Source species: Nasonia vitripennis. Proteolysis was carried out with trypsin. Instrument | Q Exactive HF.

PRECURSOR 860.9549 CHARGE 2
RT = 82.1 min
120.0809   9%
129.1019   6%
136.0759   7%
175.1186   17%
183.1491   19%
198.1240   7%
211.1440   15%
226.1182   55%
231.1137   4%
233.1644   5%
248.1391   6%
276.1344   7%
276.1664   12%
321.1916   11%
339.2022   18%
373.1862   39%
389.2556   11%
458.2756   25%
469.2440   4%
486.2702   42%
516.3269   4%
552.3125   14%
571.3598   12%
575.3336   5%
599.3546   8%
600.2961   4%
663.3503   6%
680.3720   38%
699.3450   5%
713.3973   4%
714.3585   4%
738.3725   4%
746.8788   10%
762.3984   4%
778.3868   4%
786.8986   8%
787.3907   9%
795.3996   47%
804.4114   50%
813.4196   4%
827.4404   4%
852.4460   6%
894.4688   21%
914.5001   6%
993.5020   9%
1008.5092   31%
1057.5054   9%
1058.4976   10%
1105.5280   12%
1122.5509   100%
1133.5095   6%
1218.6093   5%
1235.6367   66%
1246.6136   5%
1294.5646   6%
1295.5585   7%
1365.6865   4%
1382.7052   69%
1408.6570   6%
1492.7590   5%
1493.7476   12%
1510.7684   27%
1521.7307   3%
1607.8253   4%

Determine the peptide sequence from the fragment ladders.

Precursor neutral mass is 1719.895 Da (m/z 860.9549, charge state 2+).

y series, C-terminal residue first, counted from water plus a proton (19.018):
y1 175.1186: +156.1008 = R
y2 276.1664: +101.0478 = T
y4 552.3125: +276.1461 = perhaps L/I + Y (order unknown)
y5 680.3720: +128.0595 = Q
y6 795.3996: +115.0276 = D
y7 894.4688: +99.0692 = V
y8 1008.5092: +114.0404 = N
y9 1122.5509: +114.0417 = N
y10 1235.6367: +113.0858 = L/I
y11 1382.7052: +147.0685 = F
y12 1510.7684: +128.0632 = Q
y13 1607.8253: +97.0569 = P
Mass difference, last y ion to MH+: 113.08 = L/I

b ladder, starting at 1.007 for a proton, read from the N-terminus:
b2 211.1440: +210.1367 = perhaps L/I + P (order unknown)
b3 339.2022: +128.0582 = Q
b4 486.2702: +147.0680 = F
b5 599.3546: +113.0844 = L/I
b6 713.3973: +114.0427 = N
b7 827.4404: +114.0431 = N

Combined: LPQFLNNVDQ<276.1461>TR. These steps give only the mass of each gap. Mass does not tell L from I, so L stands for either.

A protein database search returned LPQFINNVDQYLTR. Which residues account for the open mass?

YL accounts for the 276.1461 gap (calc. 276.147).
Its calculated mass is 1719.894 Da, and the precursor gives 1719.895.

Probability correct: 99%
Ions assigned: 175.1186 y(1); 276.1664 y(2); 552.3125 y(4); 680.3720 y(5); 795.3996 y(6); 894.4688 y(7); 1008.5092 y(8); 1122.5509 y(9); 1235.6367 y(10); 1382.7052 y(11); 1510.7684 y(12); 1607.8253 y(13); 804.4114 y(13) 2+; 211.1440 b(2); 339.2022 b(3); 486.2702 b(4); 599.3546 b(5); 713.3973 b(6); 827.4404 b(7); 663.3503 y(5)-NH3; 1105.5280 y(9)-NH3; 1218.6093 y(10)-NH3; 1365.6865 y(11)-NH3; 1492.7590 y(12)-H2O; 1493.7476 y(12)-NH3; 746.8788 y(12)-H2O 2+; 321.1916 b(3)-H2O; 469.2440 b(4)-NH3; 183.1491 a(2); 458.2756 a(4); 571.3598 a(5); 852.4460 p-NH3 2+; 198.1240 PQ-CO internal; 226.1182 PQ internal; 248.1391 QF-CO internal; 276.1344 QF internal; 373.1862 PQF internal; 714.3585 PQFINN internal; 120.0809 imm(F); 136.0759 imm(Y)